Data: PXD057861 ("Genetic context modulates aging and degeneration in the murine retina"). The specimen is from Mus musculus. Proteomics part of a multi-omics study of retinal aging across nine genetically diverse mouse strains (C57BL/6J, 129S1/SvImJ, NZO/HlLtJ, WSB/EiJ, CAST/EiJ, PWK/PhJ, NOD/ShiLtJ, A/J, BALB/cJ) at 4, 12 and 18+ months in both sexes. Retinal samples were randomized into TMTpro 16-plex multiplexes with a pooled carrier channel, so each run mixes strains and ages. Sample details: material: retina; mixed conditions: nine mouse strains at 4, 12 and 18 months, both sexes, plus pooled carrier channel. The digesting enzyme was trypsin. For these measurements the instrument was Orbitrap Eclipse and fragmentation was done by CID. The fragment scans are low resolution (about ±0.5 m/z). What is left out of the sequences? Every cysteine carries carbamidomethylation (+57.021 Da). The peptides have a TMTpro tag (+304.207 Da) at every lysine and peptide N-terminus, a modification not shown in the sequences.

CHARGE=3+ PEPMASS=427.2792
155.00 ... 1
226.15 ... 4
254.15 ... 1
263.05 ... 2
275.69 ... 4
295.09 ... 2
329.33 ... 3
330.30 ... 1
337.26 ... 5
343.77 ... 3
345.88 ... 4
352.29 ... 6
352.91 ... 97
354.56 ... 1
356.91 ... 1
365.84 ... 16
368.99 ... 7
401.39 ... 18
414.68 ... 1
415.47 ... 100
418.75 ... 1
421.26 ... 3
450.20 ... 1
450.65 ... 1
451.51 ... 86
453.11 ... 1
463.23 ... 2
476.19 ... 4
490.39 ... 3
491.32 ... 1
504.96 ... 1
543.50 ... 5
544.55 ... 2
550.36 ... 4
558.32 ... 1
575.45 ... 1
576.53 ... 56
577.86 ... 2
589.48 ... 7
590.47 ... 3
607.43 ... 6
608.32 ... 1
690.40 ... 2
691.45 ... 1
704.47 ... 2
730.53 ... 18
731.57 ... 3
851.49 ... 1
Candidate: ASLPGVK (65%); alternatively ISAPGVK (25%)
Fragment assignments under the best match:
| m/z | ion |
|---|---|
| 226.15 | y1++ |
| 275.69 | y2++ |
| 337.26 | b4++ |
| 352.91 | y4++ |
| 365.84 | b5++ |
| 415.47 | b6++ |
| 451.51 | y1 |
| 550.36 | y2 |
| 576.53 | b3 |
| 589.48 | y3-H2O |
| 607.43 | y3 |
| 608.32 | y3 13C |
| 704.47 | y4 |
| 730.53 | b5 |
| 731.57 | b5 13C |